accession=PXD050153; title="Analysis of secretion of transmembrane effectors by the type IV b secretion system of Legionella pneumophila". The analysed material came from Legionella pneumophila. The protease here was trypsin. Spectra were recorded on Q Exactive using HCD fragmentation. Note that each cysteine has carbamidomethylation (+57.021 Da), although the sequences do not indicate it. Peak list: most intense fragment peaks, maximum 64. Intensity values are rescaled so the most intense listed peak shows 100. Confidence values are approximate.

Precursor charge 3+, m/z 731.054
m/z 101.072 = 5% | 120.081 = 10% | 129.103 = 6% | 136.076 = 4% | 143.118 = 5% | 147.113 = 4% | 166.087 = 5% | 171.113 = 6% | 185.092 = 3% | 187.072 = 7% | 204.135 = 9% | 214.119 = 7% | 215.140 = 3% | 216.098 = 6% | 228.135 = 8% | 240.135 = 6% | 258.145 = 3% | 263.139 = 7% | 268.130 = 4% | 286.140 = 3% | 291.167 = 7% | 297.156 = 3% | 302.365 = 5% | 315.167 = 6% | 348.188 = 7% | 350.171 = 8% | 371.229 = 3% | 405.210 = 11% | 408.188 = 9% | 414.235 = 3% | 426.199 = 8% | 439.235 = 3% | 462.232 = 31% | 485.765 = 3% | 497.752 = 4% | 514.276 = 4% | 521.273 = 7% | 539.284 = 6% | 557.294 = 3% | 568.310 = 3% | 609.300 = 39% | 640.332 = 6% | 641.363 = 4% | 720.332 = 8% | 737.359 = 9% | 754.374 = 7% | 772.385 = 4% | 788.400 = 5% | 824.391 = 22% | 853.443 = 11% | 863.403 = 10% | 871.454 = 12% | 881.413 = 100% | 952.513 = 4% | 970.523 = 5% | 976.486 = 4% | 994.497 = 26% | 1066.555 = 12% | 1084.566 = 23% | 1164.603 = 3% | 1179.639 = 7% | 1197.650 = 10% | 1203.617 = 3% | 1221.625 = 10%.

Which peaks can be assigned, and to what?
[(101.072, "immonium Q"), (120.081, "immonium F"), (129.103, "y1-H2O"), (143.118, "int(GL-CO)"), (147.113, "y1"), (166.087, "y4-NH3²⁺"), (171.113, "int(GL)"), (187.072, "b2"), (204.135, "y2"), (214.119, "int(GVG)"), (215.140, "int(TI)"), (216.098, "int(SQ)"), (228.135, "int(GGL)"), (258.145, "a3"), (268.130, "b3-H2O"), (286.140, "b3"), (291.167, "y3"), (315.167, "int(GVGT)"), (348.188, "y4"), (371.229, "int(VGTI)"), (405.210, "y5"), (426.199, "b5-H2O"), (462.232, "y6"), (497.752, "y11²⁺"), (539.284, "b6-H2O"), (557.294, "b6"), (609.300, "y7"), (640.332, "b7-H2O"), (720.332, "y8-NH3"), (737.359, "y8"), (754.374, "b9-H2O"), (772.385, "b9"), (824.391, "y9"), (853.443, "b10-H2O"), (863.403, "y10-H2O"), (871.454, "b10"), (881.413, "y10"), (952.513, "b11-H2O"), (970.523, "b11"), (976.486, "y11-H2O"), (994.497, "y11"), (1066.555, "b13-H2O"), (1084.566, "b13"), (1164.603, "y13"), (1179.639, "b14-H2O"), (1197.650, "b14"), (1203.617, "y14-H2O"), (1221.625, "y14")]

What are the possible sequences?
{"EGVGTITGGVVGGLLGSQFGGGSGK": "99%"}

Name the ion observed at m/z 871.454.
mz=871.454; ion=b10; description=the first 10 residues (EGVGTITGGV), charge 1+

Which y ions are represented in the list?
y1, y2, y3, y4, y5, y6, y7, y8, y9, y10, y11, y13 and y14.

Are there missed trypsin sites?
None present.